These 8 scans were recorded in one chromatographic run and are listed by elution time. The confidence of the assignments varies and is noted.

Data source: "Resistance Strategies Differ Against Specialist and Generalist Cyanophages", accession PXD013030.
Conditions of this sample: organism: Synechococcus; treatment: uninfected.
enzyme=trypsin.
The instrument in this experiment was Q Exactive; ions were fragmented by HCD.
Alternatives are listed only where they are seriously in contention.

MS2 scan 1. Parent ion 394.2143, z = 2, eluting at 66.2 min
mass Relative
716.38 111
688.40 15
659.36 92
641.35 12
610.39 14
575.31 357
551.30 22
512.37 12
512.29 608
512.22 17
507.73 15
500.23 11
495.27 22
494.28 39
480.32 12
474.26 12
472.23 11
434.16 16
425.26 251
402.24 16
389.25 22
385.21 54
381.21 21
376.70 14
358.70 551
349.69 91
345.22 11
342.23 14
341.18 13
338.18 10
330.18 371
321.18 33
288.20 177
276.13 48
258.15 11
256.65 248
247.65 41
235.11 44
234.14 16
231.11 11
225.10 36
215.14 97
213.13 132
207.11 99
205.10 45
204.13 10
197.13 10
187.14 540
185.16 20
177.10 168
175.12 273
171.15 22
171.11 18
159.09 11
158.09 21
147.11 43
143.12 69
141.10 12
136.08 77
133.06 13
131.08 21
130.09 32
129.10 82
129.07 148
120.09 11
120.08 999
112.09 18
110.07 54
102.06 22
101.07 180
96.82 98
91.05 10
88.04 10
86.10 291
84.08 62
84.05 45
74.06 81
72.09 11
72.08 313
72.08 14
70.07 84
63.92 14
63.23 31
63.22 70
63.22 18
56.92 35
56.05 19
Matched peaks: 175.12: y1, 288.20: y2, 425.26: y3, 512.29: y4, 256.65: y4^2+, 659.36: y5, 330.18: y5^2+, 716.38: y6, 358.70: y6^2+, 129.07: b2, 276.13: b3, 500.23: b5, 158.09: y1-NH3, 494.28: y4-H2O, 495.27: y4-NH3, 247.65: y4-H2O^2+, 641.35: y5-H2O, 321.18: y5-H2O^2+, 349.69: y6-H2O^2+, 101.07: a2, 472.23: a5, 385.21: precursor-H2O^2+, 177.10: int. GF-CO, 205.10: int. GF, 207.11: int. FS-CO, 225.10: int. SH, 235.11: int. FS, 338.18: int. SHL, 86.10: imm(L/I), 110.07: imm(H), 112.09: imm(R-NH3), 120.08: imm(F)
Suggested sequence: AGFSHLR
Posterior probability: 0.99
Modified residues: none | Stretches of unproven order: none

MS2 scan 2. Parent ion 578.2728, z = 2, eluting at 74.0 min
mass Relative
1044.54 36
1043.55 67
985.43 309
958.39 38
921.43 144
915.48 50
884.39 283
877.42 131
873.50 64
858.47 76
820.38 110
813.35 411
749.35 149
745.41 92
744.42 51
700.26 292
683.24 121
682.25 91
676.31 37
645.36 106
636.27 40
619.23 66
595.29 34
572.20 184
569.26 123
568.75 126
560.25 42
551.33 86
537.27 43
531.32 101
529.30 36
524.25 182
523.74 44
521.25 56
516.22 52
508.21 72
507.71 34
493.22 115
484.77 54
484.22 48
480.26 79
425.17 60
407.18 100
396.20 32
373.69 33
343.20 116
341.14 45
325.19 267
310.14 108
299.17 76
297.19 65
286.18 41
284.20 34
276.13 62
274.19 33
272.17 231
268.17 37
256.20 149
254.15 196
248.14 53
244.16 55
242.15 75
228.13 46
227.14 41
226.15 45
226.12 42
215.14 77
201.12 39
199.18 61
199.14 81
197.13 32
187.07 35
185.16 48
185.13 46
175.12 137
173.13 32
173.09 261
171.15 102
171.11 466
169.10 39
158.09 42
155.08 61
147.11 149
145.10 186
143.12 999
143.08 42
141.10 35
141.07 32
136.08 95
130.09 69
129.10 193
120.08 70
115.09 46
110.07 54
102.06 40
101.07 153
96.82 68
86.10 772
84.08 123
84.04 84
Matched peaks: 147.11: y1, 310.14: y2, 425.17: y3, 572.20: y4, 700.26: y5, 813.35: y6, 407.18: y6^2+, 884.39: y7, 985.43: y8, 493.22: y8^2+, 171.11: b2, 343.20: b4, 129.10: y1-H2O, 130.09: y1-NH3, 508.21: y4-CH4SO, 636.27: y5-CH4SO, 682.25: y5-H2O, 683.24: y5-NH3, 749.35: y6-CH4SO, 820.38: y7-CH4SO, 921.43: y8-CH4SO, 484.22: y8-H2O^2+, 254.15: b3-H2O, 325.19: b4-H2O, 143.12: a2, 244.16: a3, 569.26: precursor-H2O^2+, 145.10: int. TA-CO, 155.08: int. TA-H2O, 173.09: int. TA, 185.13: int. AL, 197.13: int. IT-H2O, 215.14: int. IT, 242.15: int. LQ, 268.17: int. ITA-H2O, 286.18: int. ITA, 84.04: imm(Q-NH3), 84.08: imm(K-NH3), 86.10: imm(L/I), 101.07: imm(Q)
Suggested sequence: GITALQM(+15.99)DM(+31.99)K
Posterior probability: 0.90
Modified residues: oxidation on M7 and dioxidation on M9 | Stretches of unproven order: G1-I2

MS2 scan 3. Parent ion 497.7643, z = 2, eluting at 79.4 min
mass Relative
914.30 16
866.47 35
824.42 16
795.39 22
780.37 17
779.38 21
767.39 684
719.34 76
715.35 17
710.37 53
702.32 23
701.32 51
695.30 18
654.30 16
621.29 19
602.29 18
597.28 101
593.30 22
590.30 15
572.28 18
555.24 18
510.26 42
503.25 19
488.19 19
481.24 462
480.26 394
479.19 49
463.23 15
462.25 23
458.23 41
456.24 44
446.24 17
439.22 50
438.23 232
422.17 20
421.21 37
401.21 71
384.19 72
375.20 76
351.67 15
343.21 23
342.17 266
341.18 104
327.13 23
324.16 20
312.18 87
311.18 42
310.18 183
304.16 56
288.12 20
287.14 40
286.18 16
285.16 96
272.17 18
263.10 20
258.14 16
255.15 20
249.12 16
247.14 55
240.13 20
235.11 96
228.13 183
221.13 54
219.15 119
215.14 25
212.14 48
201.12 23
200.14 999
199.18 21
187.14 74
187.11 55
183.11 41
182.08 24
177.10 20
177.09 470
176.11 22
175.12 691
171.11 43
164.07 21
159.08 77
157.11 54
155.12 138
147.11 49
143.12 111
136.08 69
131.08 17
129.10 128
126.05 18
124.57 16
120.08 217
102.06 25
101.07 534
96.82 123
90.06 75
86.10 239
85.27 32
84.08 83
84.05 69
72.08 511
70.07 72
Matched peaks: no assignments
Suggested sequence: unknown

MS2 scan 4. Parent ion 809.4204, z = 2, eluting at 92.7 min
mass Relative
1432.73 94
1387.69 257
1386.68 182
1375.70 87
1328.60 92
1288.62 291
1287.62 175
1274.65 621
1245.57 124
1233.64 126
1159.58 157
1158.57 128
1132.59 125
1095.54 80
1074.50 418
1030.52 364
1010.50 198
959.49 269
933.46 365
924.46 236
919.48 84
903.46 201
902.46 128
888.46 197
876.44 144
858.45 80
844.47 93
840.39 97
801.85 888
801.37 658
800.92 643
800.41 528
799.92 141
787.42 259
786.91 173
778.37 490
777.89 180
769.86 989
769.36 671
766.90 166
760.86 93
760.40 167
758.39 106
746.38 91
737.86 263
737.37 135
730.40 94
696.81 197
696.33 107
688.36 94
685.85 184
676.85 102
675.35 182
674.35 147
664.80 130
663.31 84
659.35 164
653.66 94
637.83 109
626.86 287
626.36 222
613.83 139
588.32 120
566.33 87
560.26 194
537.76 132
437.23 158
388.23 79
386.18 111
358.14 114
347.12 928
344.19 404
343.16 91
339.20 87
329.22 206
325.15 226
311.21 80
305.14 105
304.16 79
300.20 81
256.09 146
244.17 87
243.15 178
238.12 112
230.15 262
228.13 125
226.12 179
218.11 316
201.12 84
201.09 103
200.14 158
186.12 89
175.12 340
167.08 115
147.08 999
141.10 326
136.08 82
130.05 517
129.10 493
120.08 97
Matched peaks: 175.12: y1, 388.23: y4, 760.40: y8, 888.46: y9, 1274.65: y13, 637.83: y13^2+, 1375.70: y14, 688.36: y14^2+, 1432.73: y15, 243.15: b2, 344.19: b3, 588.32: b5, 659.35: b6, 730.40: b7, 858.45: b8, 959.49: b9, 1030.52: b10, 1159.58: y12-H2O, 226.12: b2-NH3, 800.41: precursor-H2O^2+, 800.92: precursor-NH3^2+, 343.16: int. AAEA, 120.08: imm(F)
Suggested sequence: K(+57.02)GTPFAAQTAAEAAAR
Posterior probability: 0.70
Lower-ranked matches: (+57.02)-KGTPFAAQTAAEAAAR [0.10]

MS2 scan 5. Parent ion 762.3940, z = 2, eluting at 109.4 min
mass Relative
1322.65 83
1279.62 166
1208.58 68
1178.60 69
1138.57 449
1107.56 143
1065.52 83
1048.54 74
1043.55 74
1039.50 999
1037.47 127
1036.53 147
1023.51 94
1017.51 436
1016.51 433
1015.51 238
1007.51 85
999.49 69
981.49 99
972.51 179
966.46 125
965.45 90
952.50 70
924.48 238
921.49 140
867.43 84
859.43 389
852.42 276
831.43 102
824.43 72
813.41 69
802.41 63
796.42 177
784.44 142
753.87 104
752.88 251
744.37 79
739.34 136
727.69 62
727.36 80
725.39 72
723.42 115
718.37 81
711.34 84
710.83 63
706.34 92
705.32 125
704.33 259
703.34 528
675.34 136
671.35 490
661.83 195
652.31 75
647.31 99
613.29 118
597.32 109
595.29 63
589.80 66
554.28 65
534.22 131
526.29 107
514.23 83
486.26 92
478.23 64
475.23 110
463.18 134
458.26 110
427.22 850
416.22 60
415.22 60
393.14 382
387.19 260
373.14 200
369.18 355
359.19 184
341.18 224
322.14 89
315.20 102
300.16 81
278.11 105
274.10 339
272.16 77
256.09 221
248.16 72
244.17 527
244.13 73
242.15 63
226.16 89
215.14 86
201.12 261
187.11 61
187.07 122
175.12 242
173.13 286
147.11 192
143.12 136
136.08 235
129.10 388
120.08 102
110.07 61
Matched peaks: 147.11: y1, 244.17: y2, 315.20: y3, 475.23: y4, 671.35: y6, 784.44: y7, 921.49: y8, 1036.53: y9, 1107.56: y10, 554.28: y10^2+, 1178.60: y11, 589.80: y11^2+, 1322.65: y13, 661.83: y13^2+, 718.37: y14^2+, 201.12: b2, 416.22: b5, 739.34: b8, 852.42: b9, 1048.54: b11, 1208.58: b12, 1279.62: b13, 129.10: y1-H2O, 226.16: y2-H2O, 173.13: a2, 711.34: a8, 824.43: a9, 752.88: precursor-H2O^2+, 110.07: imm(H)
Suggested sequence: SLGSAADHLPVC(+57.02)APK with an M+1 precursor
Posterior probability: 0.90
Modified residues: carbamidomethylation on C12 | Stretches of unproven order: G3-S4, P10-V11

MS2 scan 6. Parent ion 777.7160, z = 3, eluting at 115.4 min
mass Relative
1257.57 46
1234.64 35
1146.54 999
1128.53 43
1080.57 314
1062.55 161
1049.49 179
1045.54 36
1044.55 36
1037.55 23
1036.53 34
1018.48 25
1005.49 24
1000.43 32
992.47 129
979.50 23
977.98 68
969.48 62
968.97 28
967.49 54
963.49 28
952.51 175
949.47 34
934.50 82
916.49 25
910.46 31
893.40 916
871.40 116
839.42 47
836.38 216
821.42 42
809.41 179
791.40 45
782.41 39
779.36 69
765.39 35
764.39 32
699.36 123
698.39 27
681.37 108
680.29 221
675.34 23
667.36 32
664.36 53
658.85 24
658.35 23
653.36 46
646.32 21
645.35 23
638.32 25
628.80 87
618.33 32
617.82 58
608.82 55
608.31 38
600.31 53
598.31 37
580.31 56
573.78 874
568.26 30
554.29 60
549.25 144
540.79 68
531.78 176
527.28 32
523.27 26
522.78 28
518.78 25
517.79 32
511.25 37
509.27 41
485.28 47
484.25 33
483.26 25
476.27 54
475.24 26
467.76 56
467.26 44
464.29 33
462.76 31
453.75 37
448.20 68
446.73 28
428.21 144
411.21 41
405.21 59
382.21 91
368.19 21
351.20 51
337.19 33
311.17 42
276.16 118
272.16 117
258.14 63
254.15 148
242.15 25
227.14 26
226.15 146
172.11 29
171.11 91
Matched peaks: no assignments
Suggested sequence: no reliable match

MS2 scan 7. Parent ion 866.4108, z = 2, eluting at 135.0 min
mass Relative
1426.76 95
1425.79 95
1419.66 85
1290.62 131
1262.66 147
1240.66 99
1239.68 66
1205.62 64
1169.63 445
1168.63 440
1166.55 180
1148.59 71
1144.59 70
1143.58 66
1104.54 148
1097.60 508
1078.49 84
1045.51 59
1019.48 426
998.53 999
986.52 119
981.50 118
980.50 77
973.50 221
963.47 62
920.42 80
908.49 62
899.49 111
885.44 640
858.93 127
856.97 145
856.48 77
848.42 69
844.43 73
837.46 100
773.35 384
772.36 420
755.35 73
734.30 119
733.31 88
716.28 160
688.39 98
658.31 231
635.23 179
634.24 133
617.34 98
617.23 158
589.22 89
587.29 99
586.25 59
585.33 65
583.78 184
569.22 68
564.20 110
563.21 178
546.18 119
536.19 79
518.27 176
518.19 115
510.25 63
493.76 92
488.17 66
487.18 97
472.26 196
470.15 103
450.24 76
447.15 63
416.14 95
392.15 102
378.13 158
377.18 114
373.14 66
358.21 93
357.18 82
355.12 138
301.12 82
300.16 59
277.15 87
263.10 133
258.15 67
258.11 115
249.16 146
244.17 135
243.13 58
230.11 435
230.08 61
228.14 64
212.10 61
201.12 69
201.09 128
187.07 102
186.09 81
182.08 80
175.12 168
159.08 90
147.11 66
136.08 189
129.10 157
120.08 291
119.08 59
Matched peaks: 147.11: y1, 244.17: y2, 358.21: y3, 472.26: y4, 658.31: y6, 772.36: y7, 885.44: y8, 998.53: y9, 1097.60: y10, 1168.63: y11, 1239.68: y12, 263.10: b2, 378.13: b3, 564.20: b5, 635.23: b6, 734.30: b7, 129.10: y1-H2O, 981.50: y9-NH3, 546.18: b5-H2O, 617.23: b6-H2O, 716.28: b7-H2O, 258.11: int. N(+0.98)AA, 301.12: int. NAD, 357.18: int. N(+0.98)AAV, 373.14: int. DN(+0.98)AA, 120.08: imm(F), 1169.63: y11 isotope
Suggested sequence: FDDN(+0.98)AAVIINADNNPK
Posterior probability: 0.95
Modified residues: deamidation on N4 | Stretches of unproven order: F1-D2, A11-D12

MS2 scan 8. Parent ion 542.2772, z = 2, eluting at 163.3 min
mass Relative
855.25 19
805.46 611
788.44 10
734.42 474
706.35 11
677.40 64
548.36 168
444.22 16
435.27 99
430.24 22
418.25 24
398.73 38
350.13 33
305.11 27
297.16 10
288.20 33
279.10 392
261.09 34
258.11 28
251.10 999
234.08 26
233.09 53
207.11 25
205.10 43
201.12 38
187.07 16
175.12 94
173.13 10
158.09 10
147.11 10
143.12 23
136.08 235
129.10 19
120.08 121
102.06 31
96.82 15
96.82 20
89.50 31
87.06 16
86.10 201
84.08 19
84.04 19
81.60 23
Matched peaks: 175.12: y1, 288.20: y2, 435.27: y3, 548.36: y4, 677.40: y5, 734.42: y6, 805.46: y7, 279.10: b2, 350.13: b3, 158.09: y1-NH3, 418.25: y3-NH3, 261.09: b2-H2O, 251.10: a2, 187.07: int. GE, 258.11: int. AGE, 84.04: imm(E-H2O), 86.10: imm(L/I), 102.06: imm(E), 120.08: imm(F), 136.08: imm(Y)
Suggested sequence: N(+0.98)YAGEIFLR
Posterior probability: 0.98
Modified residues: deamidation on N1 | Stretches of unproven order: N1-Y2